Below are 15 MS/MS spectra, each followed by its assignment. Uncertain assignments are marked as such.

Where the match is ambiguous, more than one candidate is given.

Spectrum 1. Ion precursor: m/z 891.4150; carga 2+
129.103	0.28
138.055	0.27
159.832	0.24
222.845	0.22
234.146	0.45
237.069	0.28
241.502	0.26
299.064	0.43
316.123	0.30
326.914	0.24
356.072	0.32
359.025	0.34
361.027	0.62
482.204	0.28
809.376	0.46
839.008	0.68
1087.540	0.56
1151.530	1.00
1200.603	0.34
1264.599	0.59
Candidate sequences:
  SNNTTIDQVES[+27.9949]M[+15.9949]ALSK, 35%
Explained peaks:
129.103	0.28 <y1-H2O>
138.055	0.27 <unassigned>
159.832	0.24 <unassigned>
222.845	0.22 <unassigned>
234.146	0.45 <y2>
237.069	0.28 <unassigned>
241.502	0.26 <unassigned>
299.064	0.43 <unassigned>
316.123	0.30 <b3>
326.914	0.24 <unassigned>
356.072	0.32 <unassigned>
359.025	0.34 <unassigned>
361.027	0.62 <unassigned>
482.204	0.28 <unassigned>
809.376	0.46 <y7>
839.008	0.68 <unassigned>
1087.540	0.56 <unassigned>
1151.530	1.00 <y10>
1200.603	0.34 <unassigned>
1264.599	0.59 <y11>

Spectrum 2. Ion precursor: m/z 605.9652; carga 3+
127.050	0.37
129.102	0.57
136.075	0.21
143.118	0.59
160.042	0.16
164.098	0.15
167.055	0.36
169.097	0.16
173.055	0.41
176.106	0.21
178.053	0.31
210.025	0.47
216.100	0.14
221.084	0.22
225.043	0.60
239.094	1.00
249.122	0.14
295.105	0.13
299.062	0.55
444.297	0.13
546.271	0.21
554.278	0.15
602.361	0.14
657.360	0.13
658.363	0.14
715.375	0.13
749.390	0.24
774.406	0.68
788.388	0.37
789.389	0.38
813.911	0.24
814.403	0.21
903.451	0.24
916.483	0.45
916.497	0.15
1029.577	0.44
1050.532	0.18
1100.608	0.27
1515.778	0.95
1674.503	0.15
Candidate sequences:
  GDQSDNVALKD[+57.0215]NDVIR, 15%
  GDQSDNVALKDND[+57.0215]VIR, 15%
The peaks do not settle the modification site.
Explained peaks (first sequence):
127.050	0.37 <unassigned>
129.102	0.57 <unassigned>
136.075	0.21 <unassigned>
143.118	0.59 <unassigned>
160.042	0.16 <unassigned>
164.098	0.15 <unassigned>
167.055	0.36 <unassigned>
169.097	0.16 <unassigned>
173.055	0.41 <b2>
176.106	0.21 <unassigned>
178.053	0.31 <unassigned>
210.025	0.47 <unassigned>
216.100	0.14 <unassigned>
221.084	0.22 <unassigned>
225.043	0.60 <unassigned>
239.094	1.00 <unassigned>
249.122	0.14 <unassigned>
295.105	0.13 <unassigned>
299.062	0.55 <unassigned>
444.297	0.13 <unassigned>
546.271	0.21 <unassigned>
554.278	0.15 <unassigned>
602.361	0.14 <unassigned>
657.360	0.13 <y11^2>
658.363	0.14 <unassigned>
715.375	0.13 <unassigned>
749.390	0.24 <y13-H2O^2>
774.406	0.68 <unassigned>
788.388	0.37 <y6>
789.389	0.38 <unassigned>
813.911	0.24 <y14-NH3^2>
814.403	0.21 <unassigned>
903.451	0.24 <unassigned>
916.483	0.45 <y7>
916.497	0.15 <unassigned>
1029.577	0.44 <y8>
1050.532	0.18 <unassigned>
1100.608	0.27 <y9>
1515.778	0.95 <y13>
1674.503	0.15 <unassigned>

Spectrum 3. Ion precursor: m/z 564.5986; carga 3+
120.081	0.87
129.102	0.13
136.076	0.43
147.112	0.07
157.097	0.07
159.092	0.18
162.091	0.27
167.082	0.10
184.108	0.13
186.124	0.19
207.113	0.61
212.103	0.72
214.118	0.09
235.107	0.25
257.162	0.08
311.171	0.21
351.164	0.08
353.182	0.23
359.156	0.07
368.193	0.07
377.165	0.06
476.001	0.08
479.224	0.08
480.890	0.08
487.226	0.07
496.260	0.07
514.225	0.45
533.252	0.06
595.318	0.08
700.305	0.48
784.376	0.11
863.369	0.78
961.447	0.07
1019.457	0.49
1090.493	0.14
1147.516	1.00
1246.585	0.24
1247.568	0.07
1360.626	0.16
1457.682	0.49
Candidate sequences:
  FSPNVGAGVYWHS[+27.9949]DK, 90%
Modified residues: formylation on S13 | Elemental formula: C78H106N20O23 | Theoretical neutral mass: 1690.7740 Da
Explained peaks:
120.081	0.87 <immonium F>
129.102	0.13 <y1-H2O>
136.076	0.43 <immonium Y>
147.112	0.07 <y1>
157.097	0.07 <internal-VG>
159.092	0.18 <immonium W>
162.091	0.27 <unassigned>
167.082	0.10 <unassigned>
184.108	0.13 <internal-PN-CO>
186.124	0.19 <internal-NV-CO>
207.113	0.61 <a2>
212.103	0.72 <internal-PN>
214.118	0.09 <internal-NV>
235.107	0.25 <b2>
257.162	0.08 <unassigned>
311.171	0.21 <internal-PNV>
351.164	0.08 <unassigned>
353.182	0.23 <unassigned>
359.156	0.07 <y3-H2O>
368.193	0.07 <internal-PNVG>
377.165	0.06 <y3>
476.001	0.08 <unassigned>
479.224	0.08 <unassigned>
480.890	0.08 <unassigned>
487.226	0.07 <unassigned>
496.260	0.07 <unassigned>
514.225	0.45 <y4>
533.252	0.06 <unassigned>
595.318	0.08 <unassigned>
700.305	0.48 <y5>
784.376	0.11 <unassigned>
863.369	0.78 <y6>
961.447	0.07 <unassigned>
1019.457	0.49 <y8>
1090.493	0.14 <y9>
1147.516	1.00 <y10>
1246.585	0.24 <y11>
1247.568	0.07 <unassigned>
1360.626	0.16 <y12>
1457.682	0.49 <y13>

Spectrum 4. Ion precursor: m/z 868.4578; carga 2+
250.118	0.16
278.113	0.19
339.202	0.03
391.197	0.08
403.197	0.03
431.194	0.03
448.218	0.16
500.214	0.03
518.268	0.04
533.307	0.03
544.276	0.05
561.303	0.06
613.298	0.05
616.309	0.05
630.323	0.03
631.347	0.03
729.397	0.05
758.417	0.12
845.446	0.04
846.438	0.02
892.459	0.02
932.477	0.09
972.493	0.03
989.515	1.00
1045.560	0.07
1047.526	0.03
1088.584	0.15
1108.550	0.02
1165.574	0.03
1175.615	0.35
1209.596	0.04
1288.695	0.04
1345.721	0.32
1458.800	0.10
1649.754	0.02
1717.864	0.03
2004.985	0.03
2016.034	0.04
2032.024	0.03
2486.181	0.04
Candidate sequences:
  [+57.0215]-GYIGLSVPNFIQTNR, 70%
Explained peaks:
250.118	0.16 <a2>
278.113	0.19 <b2>
339.202	0.03 <unassigned>
391.197	0.08 <b3>
403.197	0.03 <unassigned>
431.194	0.03 <unassigned>
448.218	0.16 <b4>
500.214	0.03 <unassigned>
518.268	0.04 <y4>
533.307	0.03 <a5>
544.276	0.05 <unassigned>
561.303	0.06 <b5>
613.298	0.05 <unassigned>
616.309	0.05 <unassigned>
630.323	0.03 <b6-H2O>
631.347	0.03 <y5>
729.397	0.05 <b7-H2O>
758.417	0.12 <unassigned>
845.446	0.04 <unassigned>
846.438	0.02 <unassigned>
892.459	0.02 <y7>
932.477	0.09 <unassigned>
972.493	0.03 <y8-NH3>
989.515	1.00 <y8>
1045.560	0.07 <unassigned>
1047.526	0.03 <unassigned>
1088.584	0.15 <y9>
1108.550	0.02 <unassigned>
1165.574	0.03 <unassigned>
1175.615	0.35 <y10>
1209.596	0.04 <unassigned>
1288.695	0.04 <y11>
1345.721	0.32 <y12>
1458.800	0.10 <y13>
1649.754	0.02 <unassigned>
1717.864	0.03 <unassigned>
2004.985	0.03 <unassigned>
2016.034	0.04 <unassigned>
2032.024	0.03 <unassigned>
2486.181	0.04 <unassigned>

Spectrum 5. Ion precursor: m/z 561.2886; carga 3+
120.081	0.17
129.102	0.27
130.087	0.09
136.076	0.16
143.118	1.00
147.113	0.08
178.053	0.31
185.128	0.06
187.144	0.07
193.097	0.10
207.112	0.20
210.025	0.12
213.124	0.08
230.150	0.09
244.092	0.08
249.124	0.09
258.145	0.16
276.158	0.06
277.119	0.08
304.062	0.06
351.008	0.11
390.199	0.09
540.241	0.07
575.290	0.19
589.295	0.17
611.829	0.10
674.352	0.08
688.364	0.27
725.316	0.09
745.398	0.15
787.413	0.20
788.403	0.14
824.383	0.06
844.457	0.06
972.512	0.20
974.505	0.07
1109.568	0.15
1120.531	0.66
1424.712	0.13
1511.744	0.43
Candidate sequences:
  [+57.0215]-LSSDLHNAVVAQNEK, 55%
  LSSD[+57.0215]LHNAVVAQNEK, 25%
The peaks do not settle the modification site.
Explained peaks (first sequence):
120.081	0.17 <unassigned>
129.102	0.27 <y1-H2O>
130.087	0.09 <y1-NH3>
136.076	0.16 <unassigned>
143.118	1.00 <a1>
147.113	0.08 <y1>
178.053	0.31 <unassigned>
185.128	0.06 <unassigned>
187.144	0.07 <unassigned>
193.097	0.10 <unassigned>
207.112	0.20 <unassigned>
210.025	0.12 <unassigned>
213.124	0.08 <unassigned>
230.150	0.09 <a2>
244.092	0.08 <internal-NE>
249.124	0.09 <unassigned>
258.145	0.16 <b2>
276.158	0.06 <y2>
277.119	0.08 <unassigned>
304.062	0.06 <unassigned>
351.008	0.11 <unassigned>
390.199	0.09 <y3>
540.241	0.07 <unassigned>
575.290	0.19 <unassigned>
589.295	0.17 <y5>
611.829	0.10 <y11^2>
674.352	0.08 <unassigned>
688.364	0.27 <y6>
725.316	0.09 <unassigned>
745.398	0.15 <unassigned>
787.413	0.20 <unassigned>
788.403	0.14 <unassigned>
824.383	0.06 <b7>
844.457	0.06 <unassigned>
972.512	0.20 <y9>
974.505	0.07 <unassigned>
1109.568	0.15 <y10>
1120.531	0.66 <unassigned>
1424.712	0.13 <y13>
1511.744	0.43 <y14>

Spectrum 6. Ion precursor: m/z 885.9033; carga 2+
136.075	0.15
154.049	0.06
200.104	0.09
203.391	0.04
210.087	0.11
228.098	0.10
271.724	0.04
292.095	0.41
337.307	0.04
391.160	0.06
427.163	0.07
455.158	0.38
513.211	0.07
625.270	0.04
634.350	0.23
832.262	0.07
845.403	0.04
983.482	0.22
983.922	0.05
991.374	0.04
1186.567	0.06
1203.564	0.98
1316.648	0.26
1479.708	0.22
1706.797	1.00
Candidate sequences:
  [+57.0215]-SM[+15.9949]YIGYAYDRETTK, 35%
Explained peaks:
136.075	0.15 <immonium Y>
154.049	0.06 <unassigned>
200.104	0.09 <unassigned>
203.391	0.04 <unassigned>
210.087	0.11 <unassigned>
228.098	0.10 <b2-CH4SO>
271.724	0.04 <unassigned>
292.095	0.41 <b2>
337.307	0.04 <unassigned>
391.160	0.06 <b3-CH4SO>
427.163	0.07 <a3>
455.158	0.38 <b3>
513.211	0.07 <unassigned>
625.270	0.04 <b5>
634.350	0.23 <y5>
832.262	0.07 <unassigned>
845.403	0.04 <unassigned>
983.482	0.22 <y8>
983.922	0.05 <unassigned>
991.374	0.04 <unassigned>
1186.567	0.06 <unassigned>
1203.564	0.98 <y10>
1316.648	0.26 <y11>
1479.708	0.22 <y12>
1706.797	1.00 <unassigned>

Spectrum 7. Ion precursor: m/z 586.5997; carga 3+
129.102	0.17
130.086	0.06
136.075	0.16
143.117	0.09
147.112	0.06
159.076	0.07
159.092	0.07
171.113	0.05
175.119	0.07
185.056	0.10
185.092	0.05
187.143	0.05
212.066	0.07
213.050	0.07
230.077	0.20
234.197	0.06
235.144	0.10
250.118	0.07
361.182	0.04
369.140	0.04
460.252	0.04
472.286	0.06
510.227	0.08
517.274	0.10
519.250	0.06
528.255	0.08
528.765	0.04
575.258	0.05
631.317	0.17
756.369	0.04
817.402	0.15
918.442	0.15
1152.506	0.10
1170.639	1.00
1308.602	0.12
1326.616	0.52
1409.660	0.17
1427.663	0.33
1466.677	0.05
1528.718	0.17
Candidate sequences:
  DNTTGVDHTWNGVE[+57.0215]R, 90%
Modified residues: carbamidomethylation on E14 | Elemental formula: C72H108N24O28 | Theoretical neutral mass: 1756.7765 Da
Explained peaks:
129.102	0.17 <unassigned>
130.086	0.06 <unassigned>
136.075	0.16 <unassigned>
143.117	0.09 <unassigned>
147.112	0.06 <unassigned>
159.076	0.07 <internal-TG>
159.092	0.07 <immonium W>
171.113	0.05 <unassigned>
175.119	0.07 <y1>
185.056	0.10 <unassigned>
185.092	0.05 <unassigned>
187.143	0.05 <unassigned>
212.066	0.07 <b2-H2O>
213.050	0.07 <b2-NH3>
230.077	0.20 <b2>
234.197	0.06 <unassigned>
235.144	0.10 <unassigned>
250.118	0.07 <unassigned>
361.182	0.04 <y2>
369.140	0.04 <unassigned>
460.252	0.04 <y3>
472.286	0.06 <unassigned>
510.227	0.08 <unassigned>
517.274	0.10 <y4>
519.250	0.06 <y8-H2O^2>
528.255	0.08 <y8^2>
528.765	0.04 <unassigned>
575.258	0.05 <unassigned>
631.317	0.17 <y5>
756.369	0.04 <unassigned>
817.402	0.15 <y6>
918.442	0.15 <y7>
1152.506	0.10 <y9-H2O>
1170.639	1.00 <unassigned>
1308.602	0.12 <y11-H2O>
1326.616	0.52 <y11>
1409.660	0.17 <y12-H2O>
1427.663	0.33 <y12>
1466.677	0.05 <unassigned>
1528.718	0.17 <y13>

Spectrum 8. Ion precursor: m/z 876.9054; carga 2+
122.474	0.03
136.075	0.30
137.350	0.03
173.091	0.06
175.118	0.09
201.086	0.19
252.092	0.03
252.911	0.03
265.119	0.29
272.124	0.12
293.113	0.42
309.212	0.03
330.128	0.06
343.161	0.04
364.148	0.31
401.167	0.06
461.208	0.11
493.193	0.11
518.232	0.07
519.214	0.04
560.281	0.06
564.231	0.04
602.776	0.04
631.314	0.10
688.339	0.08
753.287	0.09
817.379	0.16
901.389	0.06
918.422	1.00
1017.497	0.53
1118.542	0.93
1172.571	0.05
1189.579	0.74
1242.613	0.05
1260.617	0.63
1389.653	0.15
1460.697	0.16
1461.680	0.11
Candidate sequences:
  YEAEAATVTE[+57.0215]AVNGDR, 70%
Explained peaks:
122.474	0.03 <unassigned>
136.075	0.30 <immonium Y>
137.350	0.03 <unassigned>
173.091	0.06 <internal-AT>
175.118	0.09 <y1>
201.086	0.19 <internal-EA>
252.092	0.03 <unassigned>
252.911	0.03 <unassigned>
265.119	0.29 <a2>
272.124	0.12 <internal-AEA>
293.113	0.42 <b2>
309.212	0.03 <unassigned>
330.128	0.06 <internal-EAE>
343.161	0.04 <internal-AEAA>
364.148	0.31 <b3>
401.167	0.06 <internal-EAEA>
461.208	0.11 <y4>
493.193	0.11 <b4>
518.232	0.07 <unassigned>
519.214	0.04 <unassigned>
560.281	0.06 <y5>
564.231	0.04 <b5>
602.776	0.04 <unassigned>
631.314	0.10 <y6>
688.339	0.08 <unassigned>
753.287	0.09 <unassigned>
817.379	0.16 <y7>
901.389	0.06 <y8-NH3>
918.422	1.00 <y8>
1017.497	0.53 <y9>
1118.542	0.93 <y10>
1172.571	0.05 <unassigned>
1189.579	0.74 <y11>
1242.613	0.05 <y12-H2O>
1260.617	0.63 <y12>
1389.653	0.15 <y13>
1460.697	0.16 <y14>
1461.680	0.11 <unassigned>

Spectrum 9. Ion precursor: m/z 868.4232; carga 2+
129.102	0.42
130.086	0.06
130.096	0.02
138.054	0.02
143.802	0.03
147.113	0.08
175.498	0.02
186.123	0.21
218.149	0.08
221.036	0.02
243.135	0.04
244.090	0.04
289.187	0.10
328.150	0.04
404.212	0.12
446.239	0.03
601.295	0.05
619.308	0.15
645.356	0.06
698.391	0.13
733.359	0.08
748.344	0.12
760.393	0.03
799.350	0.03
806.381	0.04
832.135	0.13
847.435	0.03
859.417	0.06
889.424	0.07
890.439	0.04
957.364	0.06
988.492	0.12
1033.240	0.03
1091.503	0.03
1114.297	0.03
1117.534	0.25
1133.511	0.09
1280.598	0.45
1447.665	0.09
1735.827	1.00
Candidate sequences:
  [+27.9949]-ELGKYEVEDQIDAAK, 85%
Modified residues: formylation on the N-terminus | Elemental formula: C75H118N18O29 | Theoretical neutral mass: 1734.8312 Da | From protein: Dipeptidyl-peptidase-4 (SAMN05444388_101522, A0A1M5GQZ5) | Protein's organism: Flavobacterium johnsoniae
Explained peaks:
129.102	0.42 <y1-H2O>
130.086	0.06 <y1-NH3>
130.096	0.02 <unassigned>
138.054	0.02 <unassigned>
143.802	0.03 <unassigned>
147.113	0.08 <y1>
175.498	0.02 <unassigned>
186.123	0.21 <internal-GK>
218.149	0.08 <y2>
221.036	0.02 <unassigned>
243.135	0.04 <a2>
244.090	0.04 <internal-DQ>
289.187	0.10 <y3>
328.150	0.04 <b3>
404.212	0.12 <y4>
446.239	0.03 <unassigned>
601.295	0.05 <b5-H2O>
619.308	0.15 <b5>
645.356	0.06 <y6>
698.391	0.13 <unassigned>
733.359	0.08 <y13^2>
748.344	0.12 <b6>
760.393	0.03 <unassigned>
799.350	0.03 <unassigned>
806.381	0.04 <unassigned>
832.135	0.13 <unassigned>
847.435	0.03 <unassigned>
859.417	0.06 <prec-H2O^2>
889.424	0.07 <y8>
890.439	0.04 <unassigned>
957.364	0.06 <unassigned>
988.492	0.12 <y9>
1033.240	0.03 <unassigned>
1091.503	0.03 <unassigned>
1114.297	0.03 <unassigned>
1117.534	0.25 <y10>
1133.511	0.09 <unassigned>
1280.598	0.45 <y11>
1447.665	0.09 <b12>
1735.827	1.00 <prec>

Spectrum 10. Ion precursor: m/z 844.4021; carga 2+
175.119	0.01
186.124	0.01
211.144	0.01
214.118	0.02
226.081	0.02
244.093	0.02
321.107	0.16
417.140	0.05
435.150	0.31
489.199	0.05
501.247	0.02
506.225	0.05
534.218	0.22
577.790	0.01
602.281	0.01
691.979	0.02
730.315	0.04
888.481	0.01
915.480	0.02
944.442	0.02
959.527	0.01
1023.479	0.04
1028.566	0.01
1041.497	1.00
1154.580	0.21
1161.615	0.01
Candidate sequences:
  [+27.9949]-YENVIPTINDYYR, 85%
Modified residues: formylation on the N-terminus | Elemental formula: C77H110N18O25 | Theoretical neutral mass: 1686.7890 Da
Explained peaks:
175.119	0.01 <y1>
186.124	0.01 <internal-NV-CO>
211.144	0.01 <internal-IP>
214.118	0.02 <internal-NV>
226.081	0.02 <internal-EN-H2O>
244.093	0.02 <internal-EN>
321.107	0.16 <b2>
417.140	0.05 <b3-H2O>
435.150	0.31 <b3>
489.199	0.05 <unassigned>
501.247	0.02 <y3>
506.225	0.05 <a4>
534.218	0.22 <b4>
577.790	0.01 <y9^2>
602.281	0.01 <unassigned>
691.979	0.02 <unassigned>
730.315	0.04 <y5>
888.481	0.01 <unassigned>
915.480	0.02 <unassigned>
944.442	0.02 <y7>
959.527	0.01 <unassigned>
1023.479	0.04 <y8-H2O>
1028.566	0.01 <unassigned>
1041.497	1.00 <y8>
1154.580	0.21 <y9>
1161.615	0.01 <unassigned>

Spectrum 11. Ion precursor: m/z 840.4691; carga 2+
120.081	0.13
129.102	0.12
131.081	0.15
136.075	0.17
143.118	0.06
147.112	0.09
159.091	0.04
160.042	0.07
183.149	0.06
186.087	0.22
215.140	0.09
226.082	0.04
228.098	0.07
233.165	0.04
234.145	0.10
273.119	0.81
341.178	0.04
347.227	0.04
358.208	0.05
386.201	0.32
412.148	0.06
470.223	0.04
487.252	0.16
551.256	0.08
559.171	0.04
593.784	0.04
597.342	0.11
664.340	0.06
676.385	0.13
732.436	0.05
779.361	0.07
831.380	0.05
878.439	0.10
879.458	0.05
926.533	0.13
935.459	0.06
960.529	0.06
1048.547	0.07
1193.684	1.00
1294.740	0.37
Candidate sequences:
  [+57.0215]-TNITPAVHIITDLSK, 70%
Explained peaks:
120.081	0.13 <unassigned>
129.102	0.12 <y1-H2O>
131.081	0.15 <a1>
136.075	0.17 <unassigned>
143.118	0.06 <unassigned>
147.112	0.09 <y1>
159.091	0.04 <unassigned>
160.042	0.07 <unassigned>
183.149	0.06 <unassigned>
186.087	0.22 <unassigned>
215.140	0.09 <internal-IT>
226.082	0.04 <unassigned>
228.098	0.07 <unassigned>
233.165	0.04 <unassigned>
234.145	0.10 <y2>
273.119	0.81 <b2>
341.178	0.04 <unassigned>
347.227	0.04 <y3>
358.208	0.05 <a3>
386.201	0.32 <b3>
412.148	0.06 <unassigned>
470.223	0.04 <b4-NH3>
487.252	0.16 <b4>
551.256	0.08 <unassigned>
559.171	0.04 <unassigned>
593.784	0.04 <unassigned>
597.342	0.11 <y11^2>
664.340	0.06 <unassigned>
676.385	0.13 <y6>
732.436	0.05 <unassigned>
779.361	0.07 <unassigned>
831.380	0.05 <unassigned>
878.439	0.10 <unassigned>
879.458	0.05 <unassigned>
926.533	0.13 <y8>
935.459	0.06 <unassigned>
960.529	0.06 <unassigned>
1048.547	0.07 <unassigned>
1193.684	1.00 <y11>
1294.740	0.37 <y12>

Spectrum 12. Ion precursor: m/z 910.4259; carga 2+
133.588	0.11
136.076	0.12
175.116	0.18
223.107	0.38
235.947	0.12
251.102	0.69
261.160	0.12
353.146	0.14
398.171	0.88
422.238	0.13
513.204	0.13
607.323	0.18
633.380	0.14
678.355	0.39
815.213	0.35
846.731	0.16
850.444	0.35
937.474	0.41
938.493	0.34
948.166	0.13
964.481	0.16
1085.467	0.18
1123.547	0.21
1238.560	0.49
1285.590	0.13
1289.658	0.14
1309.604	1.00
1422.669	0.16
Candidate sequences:
  SYFIADE[+57.0215]STAAGQQFK, 70%
  SYFIAD[+57.0215]ESTAAGQQFK, 5%
The peaks do not settle the modification site.
Explained peaks (first sequence):
133.588	0.11 <unassigned>
136.076	0.12 <immonium Y>
175.116	0.18 <unassigned>
223.107	0.38 <a2>
235.947	0.12 <unassigned>
251.102	0.69 <b2>
261.160	0.12 <internal-FI>
353.146	0.14 <unassigned>
398.171	0.88 <b3>
422.238	0.13 <y3>
513.204	0.13 <unassigned>
607.323	0.18 <y5>
633.380	0.14 <unassigned>
678.355	0.39 <y6>
815.213	0.35 <unassigned>
846.731	0.16 <unassigned>
850.444	0.35 <y8>
937.474	0.41 <y9>
938.493	0.34 <unassigned>
948.166	0.13 <unassigned>
964.481	0.16 <unassigned>
1085.467	0.18 <unassigned>
1123.547	0.21 <y10>
1238.560	0.49 <y11>
1285.590	0.13 <unassigned>
1289.658	0.14 <unassigned>
1309.604	1.00 <y12>
1422.669	0.16 <y13>

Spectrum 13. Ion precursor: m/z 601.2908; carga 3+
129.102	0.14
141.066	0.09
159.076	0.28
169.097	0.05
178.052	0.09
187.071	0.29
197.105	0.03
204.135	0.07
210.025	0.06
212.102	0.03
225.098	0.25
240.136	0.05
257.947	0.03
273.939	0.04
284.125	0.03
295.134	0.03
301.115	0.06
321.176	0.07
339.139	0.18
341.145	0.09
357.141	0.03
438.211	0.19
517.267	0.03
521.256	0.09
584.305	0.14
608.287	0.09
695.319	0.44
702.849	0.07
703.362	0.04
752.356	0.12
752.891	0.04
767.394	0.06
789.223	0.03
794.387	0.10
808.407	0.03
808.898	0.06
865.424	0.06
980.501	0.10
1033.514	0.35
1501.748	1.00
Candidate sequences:
  GENPGE[+57.0215]KPAAVSSAESSK, 60%
  GENPGEK[+57.0215]PAAVSSAESSK, 15%
The peaks do not settle the modification site.
Explained peaks (first sequence):
129.102	0.14 <y1-H2O>
141.066	0.09 <unassigned>
159.076	0.28 <a2>
169.097	0.05 <internal-PA>
178.052	0.09 <unassigned>
187.071	0.29 <b2>
197.105	0.03 <unassigned>
204.135	0.07 <unassigned>
210.025	0.06 <unassigned>
212.102	0.03 <internal-NP>
225.098	0.25 <unassigned>
240.136	0.05 <internal-PAA>
257.947	0.03 <unassigned>
273.939	0.04 <unassigned>
284.125	0.03 <unassigned>
295.134	0.03 <unassigned>
301.115	0.06 <b3>
321.176	0.07 <y3>
339.139	0.18 <unassigned>
341.145	0.09 <internal-ENP>
357.141	0.03 <unassigned>
438.211	0.19 <unassigned>
517.267	0.03 <y11^2>
521.256	0.09 <y5>
584.305	0.14 <unassigned>
608.287	0.09 <y6>
695.319	0.44 <y7>
702.849	0.07 <y14^2>
703.362	0.04 <unassigned>
752.356	0.12 <unassigned>
752.891	0.04 <unassigned>
767.394	0.06 <unassigned>
789.223	0.03 <unassigned>
794.387	0.10 <y8>
808.407	0.03 <unassigned>
808.898	0.06 <unassigned>
865.424	0.06 <y9>
980.501	0.10 <unassigned>
1033.514	0.35 <y11>
1501.748	1.00 <y15>

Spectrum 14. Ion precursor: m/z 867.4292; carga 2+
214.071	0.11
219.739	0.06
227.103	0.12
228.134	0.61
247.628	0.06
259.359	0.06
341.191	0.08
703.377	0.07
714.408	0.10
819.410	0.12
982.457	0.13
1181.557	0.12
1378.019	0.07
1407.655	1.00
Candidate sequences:
  LNVPEAQYYTDVH[+57.0215]K, 35%
Explained peaks:
214.071	0.11 <unassigned>
219.739	0.06 <unassigned>
227.103	0.12 <internal-PE>
228.134	0.61 <b2>
247.628	0.06 <unassigned>
259.359	0.06 <unassigned>
341.191	0.08 <y2>
703.377	0.07 <unassigned>
714.408	0.10 <unassigned>
819.410	0.12 <y6>
982.457	0.13 <y7>
1181.557	0.12 <y9>
1378.019	0.07 <unassigned>
1407.655	1.00 <y11>

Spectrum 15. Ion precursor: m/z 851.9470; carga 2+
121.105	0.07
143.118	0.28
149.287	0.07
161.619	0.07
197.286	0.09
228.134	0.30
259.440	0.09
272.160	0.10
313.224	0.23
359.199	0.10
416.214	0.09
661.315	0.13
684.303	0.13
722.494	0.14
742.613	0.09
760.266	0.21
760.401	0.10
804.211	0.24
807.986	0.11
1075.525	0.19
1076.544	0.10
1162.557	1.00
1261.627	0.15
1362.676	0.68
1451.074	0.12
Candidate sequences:
  GLGITVSSEVVTGSPD[+57.0215]K, 40%
Explained peaks:
121.105	0.07 <unassigned>
143.118	0.28 <a2>
149.287	0.07 <unassigned>
161.619	0.07 <unassigned>
197.286	0.09 <unassigned>
228.134	0.30 <b3>
259.440	0.09 <unassigned>
272.160	0.10 <internal-GIT>
313.224	0.23 <unassigned>
359.199	0.10 <unassigned>
416.214	0.09 <y3>
661.315	0.13 <y6>
684.303	0.13 <unassigned>
722.494	0.14 <unassigned>
742.613	0.09 <unassigned>
760.266	0.21 <unassigned>
760.401	0.10 <unassigned>
804.211	0.24 <unassigned>
807.986	0.11 <unassigned>
1075.525	0.19 <y10>
1076.544	0.10 <unassigned>
1162.557	1.00 <y11>
1261.627	0.15 <y12>
1362.676	0.68 <y13>
1451.074	0.12 <unassigned>

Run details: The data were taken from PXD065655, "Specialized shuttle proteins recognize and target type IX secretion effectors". Organism: Flavobacterium johnsoniae. The study asks which PorP/SprF-like shuttle proteins recognize Type B C-terminal domains (CTDs) of type IX secretion substrates in Flavobacterium johnsoniae. Strains producing sfGFP fused to various CTDs, or periplasmic sfGFP as a control, were cross-linked and anti-GFP pull-downs were analysed by label-free quantitative proteomics, with three biological replicates each injected three times. Digestion protease: trypsin. The peptides were measured on Q Exactive Plus. Fragment m/z values are singly charged equivalents where a charge could be assigned, and as recorded otherwise.